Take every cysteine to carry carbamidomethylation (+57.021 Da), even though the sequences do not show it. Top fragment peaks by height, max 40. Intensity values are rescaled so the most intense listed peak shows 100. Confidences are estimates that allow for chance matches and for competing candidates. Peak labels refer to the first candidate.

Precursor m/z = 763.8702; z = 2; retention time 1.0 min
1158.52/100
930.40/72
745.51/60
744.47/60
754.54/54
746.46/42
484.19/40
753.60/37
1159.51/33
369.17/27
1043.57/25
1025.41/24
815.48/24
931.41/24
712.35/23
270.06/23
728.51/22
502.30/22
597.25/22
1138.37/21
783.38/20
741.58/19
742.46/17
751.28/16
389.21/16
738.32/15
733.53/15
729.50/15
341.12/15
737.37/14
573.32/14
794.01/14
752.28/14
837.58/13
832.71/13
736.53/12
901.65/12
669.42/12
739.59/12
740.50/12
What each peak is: 389.21 -> y3+ +VDR; 502.30 -> y4+ +L; 573.32 -> y5+ +A; 744.47 -> y7+ +GN; 815.48 -> y8+ +A; 930.40 -> y9+ +D; 1043.57 -> y10+ +I; 1158.52 -> y11+ +D; 270.06 -> b3+ +[Delta:H(2)C(2)]-DAG; 369.17 -> b4+ +V; 484.19 -> b5+ +D; 597.25 -> b6+ +I; 712.35 -> b7+ +D; 783.38 -> b8+ +A; 1025.41 -> b11+ +GNA; 669.42 -> y6-H2O+; 341.12 -> a4+; 754.54 -> p-H2O++; 931.41 -> y9+ isotope; 1159.51 -> y11+ isotope
Proposed peptide: [Delta:H(2)C(2)]-DAGVDIDAGNALVDR 85%
Monoisotopic mass: 1525.7372 Da; Explained intensity: 62%; Bond coverage: 9 of 14; Measured neutral mass: 1525.726 Da

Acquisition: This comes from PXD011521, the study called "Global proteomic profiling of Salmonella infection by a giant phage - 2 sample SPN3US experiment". Digestion enzyme: trypsin. Instrument | LTQ Orbitrap Velos. Fragment m/z values are accurate only to about 0.5.